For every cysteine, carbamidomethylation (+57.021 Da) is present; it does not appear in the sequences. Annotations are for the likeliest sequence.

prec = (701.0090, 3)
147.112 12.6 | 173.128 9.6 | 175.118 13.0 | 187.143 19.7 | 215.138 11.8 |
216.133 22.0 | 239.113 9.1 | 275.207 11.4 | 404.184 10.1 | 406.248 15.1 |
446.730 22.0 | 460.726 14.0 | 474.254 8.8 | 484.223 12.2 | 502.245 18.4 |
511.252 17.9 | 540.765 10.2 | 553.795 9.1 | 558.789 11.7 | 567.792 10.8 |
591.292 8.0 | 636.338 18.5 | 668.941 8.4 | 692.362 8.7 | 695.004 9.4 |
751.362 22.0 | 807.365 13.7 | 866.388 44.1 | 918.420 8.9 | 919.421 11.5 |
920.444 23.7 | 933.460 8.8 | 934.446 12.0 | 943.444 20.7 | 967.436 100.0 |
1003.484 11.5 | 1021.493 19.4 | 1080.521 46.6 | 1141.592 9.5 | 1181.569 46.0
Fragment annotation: y1 at 147.112 | y2 at 275.207 | y3 at 406.248 | y5 at 636.338 | y6 at 751.362 | y7 at 866.388 | y8 at 967.436 | y8++ at 484.223 | y9 at 1080.521 | y9++ at 540.765 | y10 at 1181.569 | y10++ at 591.292 | y16++ at 943.444 | b2 at 216.133 | b7 at 807.365 | b7++ at 404.184 | b8 at 920.444 | b8++ at 460.726 | b9 at 1021.493 | b9++ at 511.252 | b10++ at 567.792 | y16-H2O++ at 934.446 | b9-H2O at 1003.484 | b9-H2O++ at 502.245 | b10-H2O++ at 558.789 | prec-H2O+++ at 695.004 | internal-LT-CO at 187.143 | internal-LT at 215.138
Top hit: SKKDTSCLTLTDDTEMKK
Conf.: 0.99
Modifications: only the fixed ones
Theoretical neutral mass: 2100.0079 Da
Bonds covered: 11 of 17
Source protein: Zinc finger CCCH domain-containing protein 11A (Zc3h11a, Q6NZF1)
Location: 401-418
Species: Mus musculus
Precursor neutral mass: 2100.005 Da
Order not fixed by the main ion series: S1-K2, K3-C7, T14-E15

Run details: The sample is from Mus musculus. Conditions of this sample: strain: E14TG2a embryonic stem cells; material: nuclear extract; genotype: control (no tagged E2F6); treatment: anti-HA immunoprecipitation. The data come from Q Exactive Plus.